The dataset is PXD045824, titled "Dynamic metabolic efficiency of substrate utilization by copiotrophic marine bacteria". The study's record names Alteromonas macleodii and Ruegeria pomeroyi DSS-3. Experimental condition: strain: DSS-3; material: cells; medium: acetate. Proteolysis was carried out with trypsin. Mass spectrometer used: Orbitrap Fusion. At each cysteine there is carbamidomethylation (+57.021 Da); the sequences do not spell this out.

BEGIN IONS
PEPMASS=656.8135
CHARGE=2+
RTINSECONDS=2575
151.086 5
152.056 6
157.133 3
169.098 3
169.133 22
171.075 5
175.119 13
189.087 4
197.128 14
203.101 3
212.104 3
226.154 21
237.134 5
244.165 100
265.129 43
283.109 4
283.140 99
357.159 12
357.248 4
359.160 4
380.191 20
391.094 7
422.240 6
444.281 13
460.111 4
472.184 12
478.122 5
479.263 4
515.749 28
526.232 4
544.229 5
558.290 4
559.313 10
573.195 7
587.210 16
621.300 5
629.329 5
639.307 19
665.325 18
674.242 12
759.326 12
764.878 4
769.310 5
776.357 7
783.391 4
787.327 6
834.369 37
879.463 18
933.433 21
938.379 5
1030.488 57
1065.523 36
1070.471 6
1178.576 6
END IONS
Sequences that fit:
* N(-nh3)GKPVCDDSLPK (tentative, 60%)
Ion assignments: {"internal-PV-CO": 169.13, "internal-PV": 197.13, "y(2)-H2O+": 226.15, "y(2)+": 244.17, "b(3)-H2O+": 265.13, "b(3)+": 283.14, "internal-PVC": 357.16, "y(3)+": 357.25, "b(4)+": 380.19, "internal-CDD": 391.09, "y(4)+": 444.28, "internal-PVCD": 472.18, "internal-CDDS": 478.12, "b(5)+": 479.26, "y(9)++": 515.75, "b(10)-H2O++": 526.23, "y(5)+": 559.31, "internal-PVCDD": 587.21, "internal-PVCDDS": 674.24, "y(7)+": 834.37, "y(8)+": 933.43, "b(9)-H2O+": 938.38, "y(9)+": 1030.49}